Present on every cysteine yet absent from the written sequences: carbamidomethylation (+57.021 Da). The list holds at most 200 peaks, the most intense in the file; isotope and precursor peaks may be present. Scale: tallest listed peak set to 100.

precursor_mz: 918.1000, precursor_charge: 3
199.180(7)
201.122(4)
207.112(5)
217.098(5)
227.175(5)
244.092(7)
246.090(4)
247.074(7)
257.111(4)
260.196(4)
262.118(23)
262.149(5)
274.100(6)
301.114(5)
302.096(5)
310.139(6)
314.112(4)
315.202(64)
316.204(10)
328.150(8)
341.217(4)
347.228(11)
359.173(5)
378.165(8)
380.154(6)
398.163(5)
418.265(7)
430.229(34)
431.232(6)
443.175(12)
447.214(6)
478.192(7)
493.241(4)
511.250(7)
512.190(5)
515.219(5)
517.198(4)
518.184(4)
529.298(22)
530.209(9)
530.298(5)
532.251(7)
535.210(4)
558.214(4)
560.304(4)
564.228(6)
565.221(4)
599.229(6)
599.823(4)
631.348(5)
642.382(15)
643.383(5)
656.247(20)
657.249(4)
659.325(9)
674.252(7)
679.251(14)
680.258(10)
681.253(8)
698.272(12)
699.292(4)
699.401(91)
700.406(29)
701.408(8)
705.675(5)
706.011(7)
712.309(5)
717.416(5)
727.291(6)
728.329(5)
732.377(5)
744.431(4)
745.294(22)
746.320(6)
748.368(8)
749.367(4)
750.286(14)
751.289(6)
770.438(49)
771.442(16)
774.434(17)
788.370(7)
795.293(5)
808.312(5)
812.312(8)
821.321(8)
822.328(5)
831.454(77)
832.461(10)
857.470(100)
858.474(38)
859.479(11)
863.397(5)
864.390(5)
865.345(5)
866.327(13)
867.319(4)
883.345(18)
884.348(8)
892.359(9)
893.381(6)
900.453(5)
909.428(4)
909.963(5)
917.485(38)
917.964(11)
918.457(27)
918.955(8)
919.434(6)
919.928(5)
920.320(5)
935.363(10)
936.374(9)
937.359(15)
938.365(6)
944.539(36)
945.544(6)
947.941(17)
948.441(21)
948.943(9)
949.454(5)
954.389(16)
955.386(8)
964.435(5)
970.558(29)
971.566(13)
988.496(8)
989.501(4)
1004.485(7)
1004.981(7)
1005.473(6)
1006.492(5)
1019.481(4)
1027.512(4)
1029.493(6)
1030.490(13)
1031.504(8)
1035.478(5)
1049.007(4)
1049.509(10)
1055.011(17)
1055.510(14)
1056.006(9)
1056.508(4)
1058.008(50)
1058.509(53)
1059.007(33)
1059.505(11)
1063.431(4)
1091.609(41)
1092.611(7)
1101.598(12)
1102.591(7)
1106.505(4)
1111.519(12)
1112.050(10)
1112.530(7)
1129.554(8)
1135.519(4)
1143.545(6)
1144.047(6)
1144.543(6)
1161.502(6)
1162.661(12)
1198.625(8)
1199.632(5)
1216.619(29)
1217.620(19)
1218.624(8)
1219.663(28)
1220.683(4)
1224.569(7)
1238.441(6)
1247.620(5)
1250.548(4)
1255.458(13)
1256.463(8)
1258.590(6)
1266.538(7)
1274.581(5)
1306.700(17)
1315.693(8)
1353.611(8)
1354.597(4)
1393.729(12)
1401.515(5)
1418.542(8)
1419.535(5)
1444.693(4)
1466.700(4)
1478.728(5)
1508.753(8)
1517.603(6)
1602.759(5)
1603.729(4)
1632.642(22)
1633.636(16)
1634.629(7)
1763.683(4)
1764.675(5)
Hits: no reliable match

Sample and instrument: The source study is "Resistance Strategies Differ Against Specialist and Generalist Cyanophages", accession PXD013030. Recorded for this sample: organism: Synechococcus; treatment: cyanophage infection. Digestion of the proteins employed trypsin. How were the spectra acquired? On Q Exactive, using HCD.